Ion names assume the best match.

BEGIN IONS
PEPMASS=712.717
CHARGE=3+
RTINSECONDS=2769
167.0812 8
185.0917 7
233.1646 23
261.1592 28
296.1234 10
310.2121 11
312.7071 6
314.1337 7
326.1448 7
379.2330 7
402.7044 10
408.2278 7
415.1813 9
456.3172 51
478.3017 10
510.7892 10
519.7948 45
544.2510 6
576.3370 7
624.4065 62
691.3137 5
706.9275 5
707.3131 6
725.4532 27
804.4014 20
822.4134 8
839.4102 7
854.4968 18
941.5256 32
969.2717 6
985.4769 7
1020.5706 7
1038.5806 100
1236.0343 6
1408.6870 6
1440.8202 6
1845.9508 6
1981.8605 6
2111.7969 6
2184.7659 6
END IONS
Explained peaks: y10 (1038.5806); y6 (624.4065); y4 (456.3172); y10 2+ (519.7948); y9 (941.5256); b2 (261.1592); y7 (725.4532); a2 (233.1646); b7-H2O (804.4014); y8 (854.4968); int(PLV) (310.2121); int(PAPLV) (478.3017); y10-H2O 2+ (510.7892); int(PSE-H2O) (296.1234); int(PSET) (415.1813); b7 (822.4134); int(PS-H2O) (167.0812); int(PAPL) (379.2330); int(PSE) (314.1337); b8 (985.4769); y10-H2O (1020.5706); int(PS) (185.0917); y11 2+ (576.3370); b3 (408.2278); y6 2+ (312.7071)
Peptide matches:
1. IFFANQTYLPSETPAPLVK 99%
Modifications: none
Formula: C102H154N22O28
Theoretical neutral mass: 2135.1303 Da
Bond coverage: 10 of 18
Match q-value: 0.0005
Measured neutral mass: 2135.129 Da
Residues the ladder does not order: I1-F2, A4-T7, P14-A15, P16-K19

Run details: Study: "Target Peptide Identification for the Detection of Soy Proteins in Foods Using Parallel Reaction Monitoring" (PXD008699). The sample analysed here came from Glycine max. Conditions of this sample: material: seed (soy ingredient); extract: Tris-HCl urea DTT PVPP buffer, tryptic digest. Digestion protease: trypsin. Acquisition: HCD on Q Exactive.